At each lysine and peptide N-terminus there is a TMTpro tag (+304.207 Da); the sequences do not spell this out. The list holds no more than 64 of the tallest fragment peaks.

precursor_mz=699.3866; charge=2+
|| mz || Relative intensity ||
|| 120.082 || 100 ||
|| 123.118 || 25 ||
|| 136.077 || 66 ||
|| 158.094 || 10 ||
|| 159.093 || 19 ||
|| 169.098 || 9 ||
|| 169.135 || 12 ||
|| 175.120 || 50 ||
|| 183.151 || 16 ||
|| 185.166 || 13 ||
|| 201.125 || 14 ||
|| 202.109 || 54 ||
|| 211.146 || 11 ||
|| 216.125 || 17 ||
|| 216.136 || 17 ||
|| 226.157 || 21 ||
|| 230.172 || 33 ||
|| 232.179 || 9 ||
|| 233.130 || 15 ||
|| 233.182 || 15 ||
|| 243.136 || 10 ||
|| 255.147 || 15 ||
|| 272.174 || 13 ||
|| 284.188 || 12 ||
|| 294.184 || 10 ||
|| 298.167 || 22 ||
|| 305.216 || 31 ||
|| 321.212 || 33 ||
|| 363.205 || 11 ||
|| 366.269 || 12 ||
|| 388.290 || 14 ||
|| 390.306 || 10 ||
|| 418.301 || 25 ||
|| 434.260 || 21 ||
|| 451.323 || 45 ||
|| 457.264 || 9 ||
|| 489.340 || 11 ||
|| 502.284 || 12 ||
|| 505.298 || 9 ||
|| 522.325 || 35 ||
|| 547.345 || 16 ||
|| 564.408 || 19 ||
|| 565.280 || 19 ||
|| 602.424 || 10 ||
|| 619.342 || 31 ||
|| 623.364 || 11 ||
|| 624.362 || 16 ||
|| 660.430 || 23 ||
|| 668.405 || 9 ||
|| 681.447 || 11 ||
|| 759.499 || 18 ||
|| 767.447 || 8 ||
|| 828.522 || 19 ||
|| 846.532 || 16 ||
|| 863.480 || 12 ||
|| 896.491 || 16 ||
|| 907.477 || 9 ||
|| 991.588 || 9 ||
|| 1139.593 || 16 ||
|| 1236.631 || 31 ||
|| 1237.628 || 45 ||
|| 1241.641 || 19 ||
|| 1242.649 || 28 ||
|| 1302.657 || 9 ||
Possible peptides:
1. WYLEVMPR | almost certain
PTMs: only the fixed ones; Mass error: +6.3 ppm; Intensity explained: 20%; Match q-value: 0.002; From protein: Diacylglycerol kinase gamma (Dgkg, Q91WG7); Neutral mass: 1396.759 Da; Residues the ladder does not order: Y2-L3, V5-M6
Peak annotations:
  136.077 imm(Y)
  175.120 y1
  305.216 whole tag
  159.093 imm(W)
  896.491 b4
  255.147 y2-NH3
  272.174 y2
  502.284 y4
  243.136 y4-NH3(2+)
  158.094 y1-NH3
  907.477 y7
  767.447 b3

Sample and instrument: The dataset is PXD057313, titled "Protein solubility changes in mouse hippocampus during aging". The sample originates from Mus musculus. Conditions of this sample: run type: fraction series; material: hippocampus; fraction: 14. Digest: trypsin. Acquired on Orbitrap Exploris 480 with HCD.